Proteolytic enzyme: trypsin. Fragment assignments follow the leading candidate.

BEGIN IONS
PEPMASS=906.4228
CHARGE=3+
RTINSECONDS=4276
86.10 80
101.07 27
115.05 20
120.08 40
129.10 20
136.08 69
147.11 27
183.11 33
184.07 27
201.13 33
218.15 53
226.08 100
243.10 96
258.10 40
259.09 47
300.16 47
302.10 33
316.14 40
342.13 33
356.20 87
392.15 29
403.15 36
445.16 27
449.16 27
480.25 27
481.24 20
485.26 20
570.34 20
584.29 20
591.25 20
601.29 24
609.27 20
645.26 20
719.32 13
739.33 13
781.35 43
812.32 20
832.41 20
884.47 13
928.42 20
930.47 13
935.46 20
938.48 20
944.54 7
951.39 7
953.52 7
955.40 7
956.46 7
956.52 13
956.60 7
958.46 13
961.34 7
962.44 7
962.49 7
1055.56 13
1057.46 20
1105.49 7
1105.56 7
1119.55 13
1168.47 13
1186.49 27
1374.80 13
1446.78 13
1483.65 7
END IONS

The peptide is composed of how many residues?
Residues: 23.

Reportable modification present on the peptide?
Nope.

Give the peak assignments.
y1+ (147.11) | y2+ (218.15) | y4+ (480.25) | y5+ (609.27) | y7+ (781.35) | y8+ (928.42) | y9+ (1057.46) | y10+ (1186.49) | b2+ (243.10) | b3+ (356.20) | b5+ (570.34) | b8+ (956.46) | b9+ (1119.55) | y1-H2O+ (129.10) | y2-NH3+ (201.13) | y3-NH3+ (316.14) | y10-H2O+ (1168.47) | b2-NH3+ (226.08) | b8-H2O+ (938.48) | int(EE) (259.09) | int(LDA) (300.16) | int(GDE) (302.10) | int(DEF) (392.15) | int(EFGD) (449.16) | imm L/I (86.10) | imm Q (101.07) | imm F (120.08) | imm Y (136.08)

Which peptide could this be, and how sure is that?
NQILTEEQYLDALEEFGDEFDAK, very high

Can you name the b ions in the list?
b2, b3, b5, b8 and b9.

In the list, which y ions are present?
y1, y2, y4, y5, y7, y8, y9 and y10.